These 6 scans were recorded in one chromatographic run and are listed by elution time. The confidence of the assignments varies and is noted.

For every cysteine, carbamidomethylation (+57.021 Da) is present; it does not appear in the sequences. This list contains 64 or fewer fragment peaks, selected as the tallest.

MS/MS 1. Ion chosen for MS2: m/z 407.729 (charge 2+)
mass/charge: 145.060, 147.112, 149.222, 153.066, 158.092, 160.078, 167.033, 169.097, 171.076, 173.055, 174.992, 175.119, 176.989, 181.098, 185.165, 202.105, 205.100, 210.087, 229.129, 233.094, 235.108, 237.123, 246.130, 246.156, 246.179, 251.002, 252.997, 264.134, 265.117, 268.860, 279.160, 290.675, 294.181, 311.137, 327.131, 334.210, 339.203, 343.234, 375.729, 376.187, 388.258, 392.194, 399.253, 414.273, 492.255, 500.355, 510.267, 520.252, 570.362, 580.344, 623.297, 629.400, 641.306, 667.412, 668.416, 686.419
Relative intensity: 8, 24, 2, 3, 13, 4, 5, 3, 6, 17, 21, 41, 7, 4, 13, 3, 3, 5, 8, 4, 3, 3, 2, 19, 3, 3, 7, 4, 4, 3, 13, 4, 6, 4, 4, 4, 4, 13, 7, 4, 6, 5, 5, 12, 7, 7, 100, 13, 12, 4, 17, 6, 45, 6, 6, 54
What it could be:
1. M(ox)PGVAPVK - 90%
Modified residues: oxidation on M1 | Bonds covered: 6 of 7 | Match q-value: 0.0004 | Precursor neutral mass: 813.443 Da
Peak labels: 147.112 [y1] | 181.098 [b2-64] | 246.179 [y2] | 334.210 [y7^2+] | 343.234 [y3] | 375.729 [precursor-64^2+] | 414.273 [y4] | 570.362 [y6] | 667.412 [y7]

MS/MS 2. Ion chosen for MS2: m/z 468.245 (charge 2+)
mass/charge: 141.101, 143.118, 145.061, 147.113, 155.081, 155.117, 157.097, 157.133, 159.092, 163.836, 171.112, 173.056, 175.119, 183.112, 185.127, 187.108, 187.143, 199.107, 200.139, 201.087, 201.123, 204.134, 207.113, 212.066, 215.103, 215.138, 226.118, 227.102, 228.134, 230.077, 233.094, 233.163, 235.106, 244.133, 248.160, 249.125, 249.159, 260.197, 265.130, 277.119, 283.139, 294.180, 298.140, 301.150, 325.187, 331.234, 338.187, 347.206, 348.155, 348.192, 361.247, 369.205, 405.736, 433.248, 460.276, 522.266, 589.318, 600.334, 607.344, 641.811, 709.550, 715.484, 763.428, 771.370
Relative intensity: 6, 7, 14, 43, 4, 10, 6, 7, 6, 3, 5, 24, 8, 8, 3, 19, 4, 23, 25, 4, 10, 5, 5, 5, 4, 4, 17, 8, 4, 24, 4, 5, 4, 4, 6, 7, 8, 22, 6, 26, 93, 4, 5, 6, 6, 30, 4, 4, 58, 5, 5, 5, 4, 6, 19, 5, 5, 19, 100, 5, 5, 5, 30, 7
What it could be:
1. GDGVFEAIK - 99%
Modified residues: none | Bonds covered: 7 of 8 | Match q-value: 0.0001 | Precursor neutral mass: 934.475 Da
Peak labels: 145.061 [a2] | 147.113 [y1] | 173.056 [b2] | 212.066 [b3-18] | 230.077 [b3] | 260.197 [y2] | 331.234 [y3] | 348.155 [int. FEA] | 460.276 [y4] | 607.344 [y5] | 763.428 [y7] | 771.370 [b8-18]

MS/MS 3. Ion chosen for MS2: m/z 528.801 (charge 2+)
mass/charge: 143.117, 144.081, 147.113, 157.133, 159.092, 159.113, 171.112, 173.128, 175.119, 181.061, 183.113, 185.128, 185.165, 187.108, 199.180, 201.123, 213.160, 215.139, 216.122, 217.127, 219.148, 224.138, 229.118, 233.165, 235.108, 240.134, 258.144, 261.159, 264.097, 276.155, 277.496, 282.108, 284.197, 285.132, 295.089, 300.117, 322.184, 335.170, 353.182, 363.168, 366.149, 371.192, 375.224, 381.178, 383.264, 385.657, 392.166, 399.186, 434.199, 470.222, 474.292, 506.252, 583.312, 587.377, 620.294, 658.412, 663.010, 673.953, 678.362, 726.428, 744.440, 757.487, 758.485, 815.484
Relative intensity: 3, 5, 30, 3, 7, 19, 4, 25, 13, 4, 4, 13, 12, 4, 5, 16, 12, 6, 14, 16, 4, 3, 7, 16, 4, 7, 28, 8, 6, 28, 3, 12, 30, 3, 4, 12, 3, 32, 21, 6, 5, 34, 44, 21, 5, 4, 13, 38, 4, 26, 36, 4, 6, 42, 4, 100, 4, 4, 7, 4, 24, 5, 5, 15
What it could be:
1. (pyro)-QSTVALVVEK - 99%
Modified residues: cyclisation to pyroglutamate on the N-terminus | Bonds covered: 7 of 9 | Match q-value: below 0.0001 | Species: Bdellovibrio bacteriovorus | Precursor neutral mass: 1055.587 Da
Peak labels: 143.117 [int. VA-28] | 147.113 [y1] | 157.133 [int. AL-28] | 171.112 [int. VA] | 173.128 [int. TV-28] | 181.061 [b2-18] | 183.113 [int. TV-18] | 185.128 [int. AL] | 185.165 [int. LV-28] | 201.123 [int. TV] | 213.160 [int. LV] | 229.118 [int. VE] | 258.144 [y2-18] | 276.155 [y2] | 282.108 [b3-18] | 284.197 [int. VAL] | 300.117 [b3] | 371.192 [a4] | 375.224 [y3] | 381.178 [b4-18] | 383.264 [int. VALV] | 399.186 [b4] | 470.222 [b5] | 474.292 [y4] | 583.312 [b6] | 587.377 [y5] | 658.412 [y6] | 757.487 [y7]

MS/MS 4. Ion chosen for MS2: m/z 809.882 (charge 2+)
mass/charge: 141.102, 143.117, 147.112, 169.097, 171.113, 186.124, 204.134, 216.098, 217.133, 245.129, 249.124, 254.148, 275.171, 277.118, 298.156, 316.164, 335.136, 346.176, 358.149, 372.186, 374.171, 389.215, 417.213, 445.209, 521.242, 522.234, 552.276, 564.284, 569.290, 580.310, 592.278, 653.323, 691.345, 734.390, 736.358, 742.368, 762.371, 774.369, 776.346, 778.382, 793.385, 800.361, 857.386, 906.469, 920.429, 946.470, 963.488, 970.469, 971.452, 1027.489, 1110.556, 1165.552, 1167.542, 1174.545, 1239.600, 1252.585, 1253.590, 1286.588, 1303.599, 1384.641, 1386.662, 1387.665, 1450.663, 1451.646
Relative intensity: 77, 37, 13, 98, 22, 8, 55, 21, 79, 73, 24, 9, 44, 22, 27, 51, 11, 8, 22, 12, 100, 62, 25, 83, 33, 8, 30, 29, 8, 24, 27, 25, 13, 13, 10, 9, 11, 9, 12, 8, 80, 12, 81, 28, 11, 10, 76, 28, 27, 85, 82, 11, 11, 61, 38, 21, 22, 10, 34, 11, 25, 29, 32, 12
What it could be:
1. APFEFGLGM(ox)TYNAGK - 99%
Modified residues: oxidation on M9 | Bonds covered: 14 of 14 | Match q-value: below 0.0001 | Precursor neutral mass: 1617.749 Da
Peak labels: 141.102 [a2] | 143.117 [int. GL-28] | 147.112 [y1] | 169.097 [b2] | 171.113 [int. GL] | 186.124 [y2-18] | 204.134 [y2] | 217.133 [int. PF-28] | 245.129 [int. PF] | 249.124 [int. FE-28] | 275.171 [y3] | 277.118 [int. FE] | 298.156 [b3-18] | 316.164 [b3] | 372.186 [y4-17] | 374.171 [int. PFE] | 389.215 [y4] | 417.213 [a4] | 445.209 [b4] | 521.242 [int. PFEF] | 552.276 [y5] | 564.284 [a5] | 592.278 [b5] | 653.323 [y6] | 691.345 [int. PFEFGL] | 734.390 [a7] | 736.358 [y7-64] | 742.368 [y14-64^2+] | 762.371 [b7] | 774.369 [y14^2+] | 793.385 [y8-64] | 800.361 [y7] | 857.386 [y8] | 906.469 [y9-64] | 963.488 [y10-64] | 970.469 [y9] | 1027.489 [y10] | 1110.556 [y11-64] | 1174.545 [y11] | 1239.600 [y12-64] | 1286.588 [y12-17] | 1303.599 [y12] | 1386.662 [y13-64] | 1387.665 [y13-64 isotope] | 1450.663 [y13]

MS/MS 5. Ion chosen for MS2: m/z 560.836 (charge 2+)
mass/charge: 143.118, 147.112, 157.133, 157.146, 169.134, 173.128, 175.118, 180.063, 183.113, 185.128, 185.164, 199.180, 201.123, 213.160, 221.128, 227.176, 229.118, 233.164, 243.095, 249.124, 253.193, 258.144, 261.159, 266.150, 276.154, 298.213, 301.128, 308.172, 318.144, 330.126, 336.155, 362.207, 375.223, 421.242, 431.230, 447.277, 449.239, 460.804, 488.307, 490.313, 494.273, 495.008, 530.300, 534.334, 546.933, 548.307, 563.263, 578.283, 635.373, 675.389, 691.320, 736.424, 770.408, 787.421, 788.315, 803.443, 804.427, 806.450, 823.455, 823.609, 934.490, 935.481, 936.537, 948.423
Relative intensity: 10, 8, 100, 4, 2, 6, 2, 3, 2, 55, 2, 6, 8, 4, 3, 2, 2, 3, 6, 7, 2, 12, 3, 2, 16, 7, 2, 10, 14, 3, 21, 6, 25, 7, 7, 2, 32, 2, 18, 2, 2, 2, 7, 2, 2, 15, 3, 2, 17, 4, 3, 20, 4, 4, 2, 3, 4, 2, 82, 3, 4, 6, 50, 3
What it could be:
1. ALISTFIVEK - 50%
2. ALISTFLVEK - 50%
The sequence fits with Ile and with Leu.
Precursor neutral mass: 1119.657 Da
Peak labels for the leading candidate: 147.112 [y1] | 157.133 [a2] | 173.128 [int. IS-28] | 183.113 [int. IS-18] | 185.128 [b2] | 185.164 [int. IV-28] | 199.180 [int. LI-28] | 201.123 [int. IS] | 213.160 [int. IV] | 221.128 [int. TF-28] | 227.176 [int. LI] | 229.118 [int. VE] | 233.164 [int. FI-28] | 249.124 [int. TF] | 258.144 [y2-18] | 261.159 [int. FI] | 276.154 [y2] | 298.213 [b3] | 318.144 [int. STF-18] | 336.155 [int. STF] | 362.207 [int. TFI] | 375.223 [y3] | 449.239 [int. ISTF] | 488.307 [y4] | 635.373 [y5] | 736.424 [y6] | 823.455 [y7] | 936.537 [y8]

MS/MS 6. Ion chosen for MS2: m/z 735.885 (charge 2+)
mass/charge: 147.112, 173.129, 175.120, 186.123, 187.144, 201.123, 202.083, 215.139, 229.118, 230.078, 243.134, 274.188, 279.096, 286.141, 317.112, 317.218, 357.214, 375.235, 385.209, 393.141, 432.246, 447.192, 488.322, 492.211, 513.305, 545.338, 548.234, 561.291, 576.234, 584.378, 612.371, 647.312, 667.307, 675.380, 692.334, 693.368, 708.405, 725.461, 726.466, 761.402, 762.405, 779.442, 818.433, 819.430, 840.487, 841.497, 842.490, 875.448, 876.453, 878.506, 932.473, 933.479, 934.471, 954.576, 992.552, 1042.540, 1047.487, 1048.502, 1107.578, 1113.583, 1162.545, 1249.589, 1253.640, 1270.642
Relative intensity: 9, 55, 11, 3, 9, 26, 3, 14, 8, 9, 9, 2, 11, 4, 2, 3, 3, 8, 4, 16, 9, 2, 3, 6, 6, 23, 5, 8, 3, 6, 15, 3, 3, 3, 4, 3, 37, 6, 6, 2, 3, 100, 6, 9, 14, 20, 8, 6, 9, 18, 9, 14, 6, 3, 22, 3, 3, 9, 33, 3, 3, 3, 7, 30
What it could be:
1. SIYDNVAYGLTVR - 99%
Modified residues: none | Bonds covered: 11 of 12 | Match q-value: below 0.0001 | Species: Bdellovibrio bacteriovorus | Precursor neutral mass: 1469.755 Da
Peak labels: 173.129 [a2] | 175.120 [y1] | 187.144 [int. LT-28] | 201.123 [b2] | 202.083 [int. DN-28] | 215.139 [int. LT] | 230.078 [int. DN] | 274.188 [y2] | 279.096 [int. YD] | 375.235 [y3] | 393.141 [int. YDN] | 488.322 [y4] | 492.211 [int. YDNV] | 545.338 [y5] | 576.234 [b5-17] | 708.405 [y6] | 779.442 [y7] | 878.506 [y8] | 992.552 [y9] | 1107.578 [y10] | 1270.642 [y11]

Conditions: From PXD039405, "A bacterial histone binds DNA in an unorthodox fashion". Digestion protease: trypsin. Spectra were acquired by HCD fragmentation.